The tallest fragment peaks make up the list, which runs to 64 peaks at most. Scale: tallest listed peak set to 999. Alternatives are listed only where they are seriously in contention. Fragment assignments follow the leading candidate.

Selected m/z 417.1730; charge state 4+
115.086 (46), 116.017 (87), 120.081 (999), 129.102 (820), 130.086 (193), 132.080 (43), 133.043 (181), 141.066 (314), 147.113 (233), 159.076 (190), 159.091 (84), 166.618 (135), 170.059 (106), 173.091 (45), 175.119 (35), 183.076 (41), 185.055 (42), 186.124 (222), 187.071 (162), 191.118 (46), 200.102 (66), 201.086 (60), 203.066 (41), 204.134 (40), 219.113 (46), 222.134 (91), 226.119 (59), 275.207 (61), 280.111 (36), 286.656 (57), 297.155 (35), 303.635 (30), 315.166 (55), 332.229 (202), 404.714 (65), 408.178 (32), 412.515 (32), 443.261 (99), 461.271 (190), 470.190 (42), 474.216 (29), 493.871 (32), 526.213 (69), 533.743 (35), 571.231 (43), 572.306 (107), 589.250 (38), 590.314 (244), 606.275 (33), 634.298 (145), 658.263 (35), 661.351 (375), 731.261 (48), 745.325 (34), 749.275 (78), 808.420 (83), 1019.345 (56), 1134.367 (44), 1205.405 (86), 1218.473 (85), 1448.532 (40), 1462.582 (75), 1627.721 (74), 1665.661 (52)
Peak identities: 147.113 = y1+; 275.207 = y2+; 332.229 = y3+; 166.618 = y3++; 461.271 = y4+; 590.314 = y5+; 661.351 = y6+; 808.420 = y7+; 404.714 = y7++; 493.871 = y12+++; 187.071 = b2+; 1205.405 = b10+; 129.102 = y1-H2O+; 130.086 = y1-NH3+; 443.261 = y4-H2O+; 222.134 = y4-H2O++; 572.306 = y5-H2O+; 286.656 = y5-H2O++; 1218.473 = y10-H2O+; 1462.582 = y12-NH3+; 159.076 = a2+; 1665.661 = prec+; 173.091 = int AE-CO; 183.076 = int AE-H2O; 186.124 = int GK; 191.118 = int FA-CO; 201.086 = int AE; 219.113 = int FA; 297.155 = int EGK-H2O; 315.166 = int EGK; 120.081 = immonium F; 133.043 = immonium C(cam)
Putative IDs:
1) ADDKETC(cam)FAEEGKK and a calcium ion in place of two protons (+37.947 Da), position not fixed by the fragments (90%)
Protein match: Albumin (ALB, P02768) | Residues: 585-598 | Protein's organism: Homo sapiens | Neutral mass: 1664.663 Da

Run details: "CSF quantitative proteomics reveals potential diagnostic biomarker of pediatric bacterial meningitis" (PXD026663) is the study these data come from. Origin (species): Homo sapiens. Recorded for this sample: material: cerebrospinal fluid. The peptides result from digestion with trypsin. Spectra from Q Exactive. Where isotope peaks gave a fragment's charge, it was converted to its singly charged m/z.